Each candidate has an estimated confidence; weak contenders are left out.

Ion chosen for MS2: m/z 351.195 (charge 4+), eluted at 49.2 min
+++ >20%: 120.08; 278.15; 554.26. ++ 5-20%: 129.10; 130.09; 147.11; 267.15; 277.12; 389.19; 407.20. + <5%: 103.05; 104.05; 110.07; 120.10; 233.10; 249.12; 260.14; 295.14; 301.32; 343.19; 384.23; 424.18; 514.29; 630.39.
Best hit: NIFPYHEVRVK
Conf.: 0.90
Modified residues: none
Elemental formula: C66H100N18O16
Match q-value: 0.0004
Protein match: Glycogen debranching enzyme (Agl, F8VPN4)
Protein positions: 1304-1314
Precursor neutral mass: 1400.751 Da
Stretches of unproven order: N1-F3, P4-Y5, E7-V10
Assignments: 110.07: imm. H | 120.08: imm. F | 129.10: y1-18 | 130.09: y1-17 | 147.11: y1 | 343.19: y8(3+) | 384.23: y6(2+) | 514.29: y8(2+) | 630.39: y5

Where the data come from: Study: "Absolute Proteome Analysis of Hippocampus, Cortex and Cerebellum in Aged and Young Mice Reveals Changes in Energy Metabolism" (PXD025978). The biological source of the sample is Mus musculus. Recorded for this sample: strain: C57BL/10J; extract: SDS lysate, MED FASP LysC and trypsin digest. The proteins had been digested by trypsin. The spectra come from Q Exactive HF, and fragmentation was by HCD.